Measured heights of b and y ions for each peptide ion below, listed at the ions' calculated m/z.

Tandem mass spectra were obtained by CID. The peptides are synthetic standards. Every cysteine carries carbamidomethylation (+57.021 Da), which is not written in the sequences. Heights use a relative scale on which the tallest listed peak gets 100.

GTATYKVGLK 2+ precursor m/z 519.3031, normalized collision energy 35
147.113/1 "y1"
159.076/4 "b2"
230.114/1 "b3"
260.197/3 "y2"
317.218/13 "y3"
331.161/7 "b4"
354.226/4 "y6++"
404.750/41 "y7++"
416.287/22 "y4"
440.269/100 "y8++"
446.250/3 "b9++"
490.792/18 "y9++"
494.225/5 "b5"
544.382/30 "y5"
622.320/2 "b6"
707.445/54 "y6"
721.388/10 "b7"
778.409/5 "b8"
808.493/46 "y7"
879.530/31 "y8"
891.493/20 "b9"

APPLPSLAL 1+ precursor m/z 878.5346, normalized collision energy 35
316.223/1 "y3"
379.234/9 "b4"
476.287/2 "b5"
500.308/100 "y5"
563.319/5 "b6"
613.392/2 "y6"
676.403/79 "b7"
710.445/34 "y7"
747.440/88 "b8"
807.497/33 "y8"

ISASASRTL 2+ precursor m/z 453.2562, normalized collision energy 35
201.123/31 "b2"
233.150/15 "y2"
272.160/4 "b3"
337.185/7 "b7++"
353.198/19 "y7++"
359.193/13 "b4"
387.709/18 "b8++"
389.251/13 "y3"
396.714/13 "y8++"
430.230/24 "b5"
476.283/51 "y4"
517.262/1 "b6"
547.320/34 "y5"
634.352/46 "y6"
673.363/66 "b7"
705.389/100 "y7"
774.410/12 "b8"
792.421/27 "y8"

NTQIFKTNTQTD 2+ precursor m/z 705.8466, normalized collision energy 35
216.098/3 "b2"
235.092/12 "y2"
344.156/23 "b3"
363.151/7 "y3"
404.196/2 "y7++"
457.241/44 "b4"
464.199/8 "y4"
474.251/4 "b8++"
524.775/6 "b9++"
578.242/5 "y5"
588.804/12 "b10++"
598.301/18 "y10++"
604.309/28 "b5"
639.328/47 "b11++"
648.825/6 "y11++"
679.289/32 "y6"
732.404/8 "b6"
807.384/37 "y7"
833.452/17 "b7"
947.495/21 "b8"
954.453/100 "y8"
1048.542/23 "b9"
1067.537/36 "y9"
1176.601/40 "b10"
1195.595/10 "y10"

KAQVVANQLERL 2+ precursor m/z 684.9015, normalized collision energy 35
200.139/4 "b2"
288.203/12 "y2"
299.190/12 "b6++"
328.198/5 "b3"
356.211/2 "b7++"
417.246/13 "y3"
427.266/14 "b4"
471.772/2 "y8++"
521.306/3 "y9++"
526.335/23 "b5"
530.330/22 "y4"
541.304/5 "b10++"
585.336/4 "y10++"
597.372/15 "b6"
619.354/55 "b11++"
620.854/7 "y11++"
658.388/15 "y5"
711.415/2 "b7"
772.431/42 "y6"
839.473/6 "b8"
843.468/100 "y7"
942.537/88 "y8"
952.557/7 "b9"
1041.605/43 "y9"
1081.600/11 "b10"
1169.664/22 "y10"
1240.701/34 "y11"

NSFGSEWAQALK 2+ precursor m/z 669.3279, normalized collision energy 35
202.082/6 "b2"
260.197/11 "y2"
331.234/28 "y3"
349.151/27 "b3"
406.172/5 "b4"
459.293/28 "y4"
493.204/5 "b5"
530.330/27 "y5"
568.790/67 "y10++"
612.306/16 "y11++"
622.247/9 "b6"
716.409/31 "y6"
808.326/6 "b7"
845.452/25 "y7"
879.363/8 "b8"
932.484/24 "y8"
989.505/100 "y9"
1007.422/11 "b9"
1078.459/11 "b10"
1136.573/43 "y10"
1191.543/29 "b11"

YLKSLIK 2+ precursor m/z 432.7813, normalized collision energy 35
147.113/12 "y1"
260.197/4 "y2"
277.155/14 "b2"
294.708/3 "y5++"
351.250/5 "y6++"
359.729/3 "b6++"
373.281/2 "y3"
405.250/8 "b3"
460.313/22 "y4"
492.282/2 "b4"
588.408/100 "y5"
605.366/8 "b5"
701.492/14 "y6"
718.450/25 "b6"

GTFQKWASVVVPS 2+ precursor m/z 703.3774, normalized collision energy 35
203.103/13 "y2"
302.171/9 "y3"
401.239/4 "y4"
500.308/1 "y5"
503.261/4 "b9++"
552.795/32 "b10++"
562.298/3 "b5"
587.340/3 "y6"
602.330/46 "b11++"
624.343/2 "y11++"
650.856/9 "b12++"
658.377/1 "y7"
674.867/16 "y12++"
748.378/2 "b6"
819.415/8 "b7"
844.456/1 "y8"
906.447/3 "b8"
1005.515/17 "b9"
1104.584/25 "b10"
1203.652/100 "b11"

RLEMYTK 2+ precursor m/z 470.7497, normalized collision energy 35
147.113/14 "y1"
248.160/24 "y2"
265.641/1 "b4++"
270.192/4 "b2"
397.697/14 "b6++"
399.235/31 "b3"
411.224/10 "y3"
530.276/33 "b4"
542.264/25 "y4"
671.307/2 "y5"
693.339/100 "b5"
784.391/6 "y6"
794.387/100 "b6"